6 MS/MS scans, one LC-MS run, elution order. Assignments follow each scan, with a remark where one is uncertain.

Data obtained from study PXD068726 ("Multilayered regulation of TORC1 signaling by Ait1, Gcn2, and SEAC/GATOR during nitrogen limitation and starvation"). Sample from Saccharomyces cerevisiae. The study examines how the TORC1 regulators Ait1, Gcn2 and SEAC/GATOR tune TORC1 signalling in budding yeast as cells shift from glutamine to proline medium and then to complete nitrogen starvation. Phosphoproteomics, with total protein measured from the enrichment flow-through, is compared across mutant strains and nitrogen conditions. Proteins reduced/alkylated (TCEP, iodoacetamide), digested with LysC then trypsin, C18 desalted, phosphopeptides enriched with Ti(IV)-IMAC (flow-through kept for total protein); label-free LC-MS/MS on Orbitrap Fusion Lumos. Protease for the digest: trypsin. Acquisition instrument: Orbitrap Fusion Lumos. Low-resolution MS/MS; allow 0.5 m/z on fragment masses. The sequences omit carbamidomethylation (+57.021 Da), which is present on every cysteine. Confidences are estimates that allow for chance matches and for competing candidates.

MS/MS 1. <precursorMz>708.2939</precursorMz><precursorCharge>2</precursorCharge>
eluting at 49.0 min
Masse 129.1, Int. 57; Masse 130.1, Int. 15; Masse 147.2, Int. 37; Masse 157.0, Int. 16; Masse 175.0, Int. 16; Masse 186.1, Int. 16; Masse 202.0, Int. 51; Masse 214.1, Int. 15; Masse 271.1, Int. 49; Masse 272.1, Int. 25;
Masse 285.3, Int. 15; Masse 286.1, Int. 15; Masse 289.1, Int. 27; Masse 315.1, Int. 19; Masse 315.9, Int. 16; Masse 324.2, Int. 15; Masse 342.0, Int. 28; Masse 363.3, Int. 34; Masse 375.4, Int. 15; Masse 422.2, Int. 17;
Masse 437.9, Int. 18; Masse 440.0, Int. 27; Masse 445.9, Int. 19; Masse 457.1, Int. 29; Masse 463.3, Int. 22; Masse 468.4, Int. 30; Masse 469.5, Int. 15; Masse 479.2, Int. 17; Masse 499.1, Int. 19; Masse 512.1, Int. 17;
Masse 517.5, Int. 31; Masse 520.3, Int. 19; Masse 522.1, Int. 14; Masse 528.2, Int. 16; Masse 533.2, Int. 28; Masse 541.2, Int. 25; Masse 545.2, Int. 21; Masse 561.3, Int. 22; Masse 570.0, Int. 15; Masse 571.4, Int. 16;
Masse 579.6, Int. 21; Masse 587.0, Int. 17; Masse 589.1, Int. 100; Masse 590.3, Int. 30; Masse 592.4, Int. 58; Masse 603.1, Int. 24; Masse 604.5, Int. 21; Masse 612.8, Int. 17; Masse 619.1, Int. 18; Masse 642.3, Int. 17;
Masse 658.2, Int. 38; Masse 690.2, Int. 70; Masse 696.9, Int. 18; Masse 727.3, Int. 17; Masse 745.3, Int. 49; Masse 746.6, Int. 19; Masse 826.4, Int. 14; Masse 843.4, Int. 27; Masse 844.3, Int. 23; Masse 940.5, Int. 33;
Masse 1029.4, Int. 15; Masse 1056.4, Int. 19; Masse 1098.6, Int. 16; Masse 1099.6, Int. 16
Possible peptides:
1. SNSANVSS(+79.97)PESEK (0.95)
2. SNSANVS(+79.97)SPESEK (0.05)
Localization is not certain.
Modified residues: phosphorylation on S8 | Species: Saccharomyces cerevisiae
Explained peaks, assuming the first: 129.1: y1-H2O; 147.2: y1; 202.0: b2; 271.1: b3-H2O; 289.1: b3; 342.0: b4-H2O; 363.3: y3; 422.2: y7 2+; 457.1: b5-NH3; 589.1: y5; 590.3: y5 isotope; 642.3: b7-H2O; 658.2: y6-H3PO4; 745.3: y7-H3PO4; 826.4: b9-H3PO4; 843.4: y7; 1029.4: y10-H3PO4; 1056.4: y9

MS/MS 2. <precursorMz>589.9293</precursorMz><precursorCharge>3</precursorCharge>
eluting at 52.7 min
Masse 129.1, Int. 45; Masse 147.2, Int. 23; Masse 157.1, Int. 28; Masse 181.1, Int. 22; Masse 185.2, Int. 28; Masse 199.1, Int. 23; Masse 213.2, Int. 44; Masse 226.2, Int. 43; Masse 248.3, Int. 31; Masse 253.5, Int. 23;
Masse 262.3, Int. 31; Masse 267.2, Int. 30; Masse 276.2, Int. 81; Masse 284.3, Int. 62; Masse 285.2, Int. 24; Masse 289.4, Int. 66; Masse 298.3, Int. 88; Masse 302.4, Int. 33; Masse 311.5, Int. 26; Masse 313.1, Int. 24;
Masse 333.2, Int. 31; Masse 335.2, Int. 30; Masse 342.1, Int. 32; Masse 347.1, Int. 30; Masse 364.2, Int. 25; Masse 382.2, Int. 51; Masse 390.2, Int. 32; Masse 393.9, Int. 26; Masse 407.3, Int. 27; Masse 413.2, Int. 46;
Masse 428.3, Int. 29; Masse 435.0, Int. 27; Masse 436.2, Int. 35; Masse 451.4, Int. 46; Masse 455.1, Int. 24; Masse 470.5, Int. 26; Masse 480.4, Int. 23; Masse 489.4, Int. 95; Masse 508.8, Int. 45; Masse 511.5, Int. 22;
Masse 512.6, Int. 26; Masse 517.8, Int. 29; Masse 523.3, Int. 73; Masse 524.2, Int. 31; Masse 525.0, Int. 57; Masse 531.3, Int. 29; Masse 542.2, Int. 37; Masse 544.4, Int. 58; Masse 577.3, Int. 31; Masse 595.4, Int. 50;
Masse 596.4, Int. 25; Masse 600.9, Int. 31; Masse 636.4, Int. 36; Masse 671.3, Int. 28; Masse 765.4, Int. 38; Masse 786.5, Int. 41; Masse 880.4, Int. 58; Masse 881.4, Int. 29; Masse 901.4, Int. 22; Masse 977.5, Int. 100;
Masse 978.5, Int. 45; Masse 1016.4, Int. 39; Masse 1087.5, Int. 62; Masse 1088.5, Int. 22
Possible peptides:
1. RKS(+79.97)S(+79.97)TAPDEISTSTK (0.40)
2. RKS(+79.97)ST(+79.97)APDEISTSTK (0.30)
3. RKSS(+79.97)T(+79.97)APDEISTSTK (0.30)
Localization is not certain.
Species: Saccharomyces cerevisiae
Explained peaks, assuming the first: 129.1: a1 or y1-H2O; 147.2: y1; 248.3: y2; 262.3: y5 2+; 267.2: b2-H2O; 335.2: y3; 436.2: y4; 480.4: y9-H2O 2+; 489.4: y9 2+; 517.8: b9-H3PO4 2+; 523.3: y5; 524.2: y5 isotope; 525.0: y10 2+; 636.4: y6; 765.4: y7; 880.4: y8; 881.4: y8 isotope; 977.5: y9; 978.5: y9 isotope

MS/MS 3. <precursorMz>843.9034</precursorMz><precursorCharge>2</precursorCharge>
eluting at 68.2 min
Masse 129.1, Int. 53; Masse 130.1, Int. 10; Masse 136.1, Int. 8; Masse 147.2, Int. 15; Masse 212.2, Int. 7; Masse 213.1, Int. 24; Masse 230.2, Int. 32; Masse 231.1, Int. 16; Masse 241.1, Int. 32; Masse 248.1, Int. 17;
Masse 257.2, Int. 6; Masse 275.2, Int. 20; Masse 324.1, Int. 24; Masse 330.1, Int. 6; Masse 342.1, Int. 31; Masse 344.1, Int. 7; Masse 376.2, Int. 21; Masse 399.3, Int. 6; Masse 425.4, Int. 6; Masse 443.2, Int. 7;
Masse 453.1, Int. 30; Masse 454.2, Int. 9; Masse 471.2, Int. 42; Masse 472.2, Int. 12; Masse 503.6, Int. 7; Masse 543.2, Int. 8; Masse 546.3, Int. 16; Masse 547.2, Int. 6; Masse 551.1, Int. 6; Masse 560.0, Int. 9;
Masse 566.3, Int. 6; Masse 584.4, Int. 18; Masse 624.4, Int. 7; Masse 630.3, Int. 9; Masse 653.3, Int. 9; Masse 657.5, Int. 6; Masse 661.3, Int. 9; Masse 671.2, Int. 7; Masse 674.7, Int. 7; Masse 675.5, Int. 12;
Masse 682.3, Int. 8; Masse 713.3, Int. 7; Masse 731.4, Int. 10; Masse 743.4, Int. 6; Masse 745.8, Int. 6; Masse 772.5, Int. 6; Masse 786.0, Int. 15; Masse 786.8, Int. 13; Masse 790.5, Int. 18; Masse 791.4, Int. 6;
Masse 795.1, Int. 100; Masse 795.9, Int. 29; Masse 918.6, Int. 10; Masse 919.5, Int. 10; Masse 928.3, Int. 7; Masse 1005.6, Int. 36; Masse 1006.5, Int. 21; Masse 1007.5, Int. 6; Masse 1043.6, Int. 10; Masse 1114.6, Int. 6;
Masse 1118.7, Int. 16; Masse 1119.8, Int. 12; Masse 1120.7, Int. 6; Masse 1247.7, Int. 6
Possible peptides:
1. (+42.01)-S(+79.97)ETELSKEDAVTKK (0.95)
Modified residues: acetylation on the N-terminus and phosphorylation on S1 | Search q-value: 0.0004 | Species: Saccharomyces cerevisiae
Explained peaks: 129.1: y1-H2O; 147.2: y1; 241.1: b2-H3PO4; 257.2: y2-H2O; 275.2: y2; 342.1: b3-H3PO4; 376.2: y3; 471.2: b4-H3PO4; 472.2: b4-H3PO4 isotope; 546.3: y5; 547.2: y5 isotope; 551.1: b4-H2O; 560.0: y10 2+; 584.4: b5-H3PO4; 624.4: y11 2+; 661.3: y6; 671.2: b6-H3PO4; 682.3: b5; 772.5: y7-H2O; 790.5: y7; 791.4: y7 isotope; 795.1: precursor-H3PO4 2+; 918.6: y8; 1005.6: y9; 1006.5: y9 isotope; 1043.6: b9-H3PO4; 1114.6: b10-H3PO4; 1118.7: y10; 1119.8: y10 isotope; 1247.7: y11

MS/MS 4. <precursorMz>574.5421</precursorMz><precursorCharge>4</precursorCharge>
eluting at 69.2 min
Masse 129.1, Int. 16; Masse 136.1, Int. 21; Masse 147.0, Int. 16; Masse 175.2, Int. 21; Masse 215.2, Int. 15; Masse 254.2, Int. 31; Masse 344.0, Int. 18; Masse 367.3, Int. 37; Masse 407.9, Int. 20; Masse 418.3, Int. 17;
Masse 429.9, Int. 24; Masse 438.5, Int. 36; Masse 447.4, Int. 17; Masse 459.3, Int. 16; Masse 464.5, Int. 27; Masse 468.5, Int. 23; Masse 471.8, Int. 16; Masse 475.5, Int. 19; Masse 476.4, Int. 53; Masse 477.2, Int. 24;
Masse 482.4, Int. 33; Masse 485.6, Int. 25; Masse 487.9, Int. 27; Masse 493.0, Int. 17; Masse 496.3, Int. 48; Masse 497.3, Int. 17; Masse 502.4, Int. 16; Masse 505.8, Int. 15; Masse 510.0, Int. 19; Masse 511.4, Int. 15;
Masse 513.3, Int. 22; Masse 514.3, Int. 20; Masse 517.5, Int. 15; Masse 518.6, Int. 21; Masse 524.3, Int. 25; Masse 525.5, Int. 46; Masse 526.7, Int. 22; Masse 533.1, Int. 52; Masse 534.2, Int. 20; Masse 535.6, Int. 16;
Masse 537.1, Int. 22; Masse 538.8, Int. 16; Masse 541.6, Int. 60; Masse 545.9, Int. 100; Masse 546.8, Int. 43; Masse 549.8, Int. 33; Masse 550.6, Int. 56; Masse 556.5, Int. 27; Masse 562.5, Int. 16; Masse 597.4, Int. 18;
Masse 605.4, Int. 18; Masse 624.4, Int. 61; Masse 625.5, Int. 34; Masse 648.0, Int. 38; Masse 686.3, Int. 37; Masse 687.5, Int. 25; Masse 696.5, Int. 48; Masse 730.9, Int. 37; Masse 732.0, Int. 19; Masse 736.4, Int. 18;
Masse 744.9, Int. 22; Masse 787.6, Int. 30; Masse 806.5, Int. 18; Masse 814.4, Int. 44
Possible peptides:
1. RPLEQLS(+79.97)PTELHQGDRPNK (0.98)
Modified residues: phosphorylation on S7 | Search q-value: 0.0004 | Species: Saccharomyces cerevisiae
Explained peaks: 129.1: a1 or y1-H2O; 147.0: y1; 254.2: b2; 367.3: b3; 407.9: y7 2+; 476.4: y8 2+; 496.3: b4; 514.3: y4; 533.1: y9 2+; 549.8: precursor-H3PO4 4+; 597.4: y10 2+; 624.4: b5; 648.0: y11 2+; 686.3: y6; 696.5: y12 2+; 730.9: y13-H3PO4 2+; 787.6: y14-H3PO4 2+; 806.5: b7-H3PO4; 814.4: y7

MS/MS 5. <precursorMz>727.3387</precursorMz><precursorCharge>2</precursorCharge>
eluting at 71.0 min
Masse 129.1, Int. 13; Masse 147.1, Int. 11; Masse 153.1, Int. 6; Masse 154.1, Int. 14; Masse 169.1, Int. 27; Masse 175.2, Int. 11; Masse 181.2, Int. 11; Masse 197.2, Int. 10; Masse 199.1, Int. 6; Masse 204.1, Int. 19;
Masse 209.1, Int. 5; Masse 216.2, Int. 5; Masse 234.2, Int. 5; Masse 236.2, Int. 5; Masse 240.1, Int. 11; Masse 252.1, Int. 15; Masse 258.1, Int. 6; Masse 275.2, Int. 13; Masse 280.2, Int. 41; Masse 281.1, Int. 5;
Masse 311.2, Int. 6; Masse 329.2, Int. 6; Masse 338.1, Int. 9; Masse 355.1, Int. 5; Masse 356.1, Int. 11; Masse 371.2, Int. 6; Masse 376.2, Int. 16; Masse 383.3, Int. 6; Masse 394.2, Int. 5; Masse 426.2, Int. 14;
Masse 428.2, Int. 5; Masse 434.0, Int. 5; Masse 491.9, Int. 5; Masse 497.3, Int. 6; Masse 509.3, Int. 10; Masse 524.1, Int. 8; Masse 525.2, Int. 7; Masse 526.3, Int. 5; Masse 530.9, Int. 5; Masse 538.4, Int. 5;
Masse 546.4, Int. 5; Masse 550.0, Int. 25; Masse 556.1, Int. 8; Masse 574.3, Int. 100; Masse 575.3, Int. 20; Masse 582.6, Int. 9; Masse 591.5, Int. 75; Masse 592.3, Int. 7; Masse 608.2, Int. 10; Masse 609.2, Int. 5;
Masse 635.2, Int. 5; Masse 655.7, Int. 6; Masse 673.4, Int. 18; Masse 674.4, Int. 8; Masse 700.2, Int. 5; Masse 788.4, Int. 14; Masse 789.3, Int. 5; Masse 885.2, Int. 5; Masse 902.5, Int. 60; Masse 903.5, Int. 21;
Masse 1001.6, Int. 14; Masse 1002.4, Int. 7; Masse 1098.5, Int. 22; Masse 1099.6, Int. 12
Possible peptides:
1. SST(+79.97)PVNDVPTTAGK (0.85)
2. S(+79.97)STPVNDVPTTAGK (0.05)
Localization is not certain.
Modified residues: phosphorylation on T3 | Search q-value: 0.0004 | Species: Saccharomyces cerevisiae
Explained peaks, assuming the first: 129.1: y1-H2O; 147.1: y1 or a2; 175.2: b2; 204.1: y2; 275.2: y3; 338.1: b3-H2O; 355.1: b4-H3PO4; 356.1: b3; 376.2: y4; 524.1: a5; 550.0: y11 2+; 574.3: y6; 575.3: y6 isotope; 591.5: y12-H3PO4 2+; 673.4: y7; 674.4: y7 isotope; 788.4: y8; 789.3: y8 isotope; 902.5: y9; 903.5: y9 isotope; 1001.6: y10; 1002.4: y10 isotope; 1098.5: y11; 1099.6: y11 isotope

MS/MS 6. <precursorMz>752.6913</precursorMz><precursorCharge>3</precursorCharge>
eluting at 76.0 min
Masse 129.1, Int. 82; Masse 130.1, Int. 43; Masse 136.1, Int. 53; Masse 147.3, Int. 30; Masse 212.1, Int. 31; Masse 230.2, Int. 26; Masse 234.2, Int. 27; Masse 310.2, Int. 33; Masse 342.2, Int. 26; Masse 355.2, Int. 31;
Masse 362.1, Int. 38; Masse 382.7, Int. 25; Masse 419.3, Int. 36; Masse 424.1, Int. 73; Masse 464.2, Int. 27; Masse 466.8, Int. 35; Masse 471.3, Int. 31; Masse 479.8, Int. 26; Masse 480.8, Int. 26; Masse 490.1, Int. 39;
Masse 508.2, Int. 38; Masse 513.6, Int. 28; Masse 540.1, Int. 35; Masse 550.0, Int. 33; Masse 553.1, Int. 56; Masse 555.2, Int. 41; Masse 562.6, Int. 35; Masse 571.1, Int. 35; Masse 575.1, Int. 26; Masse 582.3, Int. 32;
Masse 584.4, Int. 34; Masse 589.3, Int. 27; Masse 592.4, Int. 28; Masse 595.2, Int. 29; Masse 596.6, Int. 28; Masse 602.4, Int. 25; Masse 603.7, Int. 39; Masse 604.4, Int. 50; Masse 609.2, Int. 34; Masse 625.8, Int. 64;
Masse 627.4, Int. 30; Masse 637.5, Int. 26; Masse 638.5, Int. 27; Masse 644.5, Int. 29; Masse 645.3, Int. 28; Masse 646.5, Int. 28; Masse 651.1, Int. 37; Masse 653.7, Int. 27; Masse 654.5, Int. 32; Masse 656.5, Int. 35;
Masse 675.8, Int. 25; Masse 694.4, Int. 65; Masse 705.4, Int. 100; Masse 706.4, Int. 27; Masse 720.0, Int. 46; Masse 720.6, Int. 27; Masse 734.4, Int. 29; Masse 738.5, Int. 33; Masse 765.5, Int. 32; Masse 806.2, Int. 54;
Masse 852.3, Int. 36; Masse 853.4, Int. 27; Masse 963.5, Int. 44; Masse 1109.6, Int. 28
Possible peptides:
1. KTAGLLS(+79.97)PTEENETTNAGQSK (0.95)
Modified residues: phosphorylation on S7 | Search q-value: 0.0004 | Species: Saccharomyces cerevisiae
Explained peaks: 129.1: y1-H2O; 147.3: y1; 230.2: b2; 234.2: y2; 362.1: y3; 419.3: y4; 471.3: b5; 490.1: y5; 540.1: b10 2+; 555.2: b11-H3PO4 2+; 584.4: b6; 604.4: y6 or b11 2+; 654.5: y12 2+; 705.4: y7; 706.4: y7 isotope; 720.0: precursor-H3PO4 3+; 734.4: b7-NH3; 806.2: y8; 1109.6: b11-H3PO4